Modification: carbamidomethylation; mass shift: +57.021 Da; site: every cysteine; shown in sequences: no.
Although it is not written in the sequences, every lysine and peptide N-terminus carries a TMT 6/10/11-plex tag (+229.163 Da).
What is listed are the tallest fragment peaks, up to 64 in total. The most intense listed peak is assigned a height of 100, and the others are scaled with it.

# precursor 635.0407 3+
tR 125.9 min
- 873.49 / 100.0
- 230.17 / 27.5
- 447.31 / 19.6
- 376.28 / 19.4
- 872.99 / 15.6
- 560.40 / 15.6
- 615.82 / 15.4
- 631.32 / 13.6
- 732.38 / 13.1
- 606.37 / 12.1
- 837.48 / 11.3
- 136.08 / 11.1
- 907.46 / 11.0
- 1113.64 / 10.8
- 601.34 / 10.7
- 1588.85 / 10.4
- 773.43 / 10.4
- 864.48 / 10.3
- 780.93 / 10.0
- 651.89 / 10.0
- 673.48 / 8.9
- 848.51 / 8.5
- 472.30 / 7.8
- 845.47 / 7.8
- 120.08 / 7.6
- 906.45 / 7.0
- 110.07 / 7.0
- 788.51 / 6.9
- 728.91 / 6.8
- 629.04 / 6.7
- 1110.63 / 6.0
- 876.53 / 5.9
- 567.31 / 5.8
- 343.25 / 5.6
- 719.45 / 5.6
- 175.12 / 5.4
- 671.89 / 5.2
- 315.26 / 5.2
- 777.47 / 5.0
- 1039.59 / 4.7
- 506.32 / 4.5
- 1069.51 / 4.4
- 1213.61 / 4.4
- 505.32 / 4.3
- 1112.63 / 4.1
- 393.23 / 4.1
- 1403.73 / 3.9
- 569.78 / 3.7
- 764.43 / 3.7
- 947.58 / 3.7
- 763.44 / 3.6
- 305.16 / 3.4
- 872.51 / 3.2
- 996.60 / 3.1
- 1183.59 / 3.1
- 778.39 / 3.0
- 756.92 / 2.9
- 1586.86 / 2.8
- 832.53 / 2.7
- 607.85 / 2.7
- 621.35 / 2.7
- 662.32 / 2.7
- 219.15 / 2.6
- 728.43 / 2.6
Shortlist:
#1 LEEMLNRDILAK: 0.99
Chemical formula: C78[13C]8H149N19[15N]2O24S
Mass error: -0.6 ppm
Matched intensity: 36%
Cleavages seen: 10 of 11
Protein: Serpin domain-containing protein (SERPINA4, A0ABI7Y024)
Protein positions: 354-365
Protein's organism: Felis catus
Observed mass: 1902.100 Da
Residues the ladder does not order: N6-R7
Ion assignments:
- intact tag, 230.17
- a1, 315.26
- b1, 343.25
- y1, 376.28
- y2, 447.31
- b2, 472.30
- y3, 560.40
- b3, 601.34
- b8 2+, 615.82
- precursor-H2O 3+, 629.04
- y9 2+, 651.89
- y4, 673.48
- b10 2+, 728.91
- b4, 732.38
- b11 2+, 764.43
- y11 2+, 780.93
- y5, 788.51
- b5, 845.47
- b8-NH3, 1213.61

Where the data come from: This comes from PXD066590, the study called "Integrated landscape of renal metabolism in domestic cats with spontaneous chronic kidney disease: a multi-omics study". organism=Felis catus. Sample conditions: material: kidney medulla. Digestion: trypsin. The peptides were measured on Orbitrap Fusion Lumos.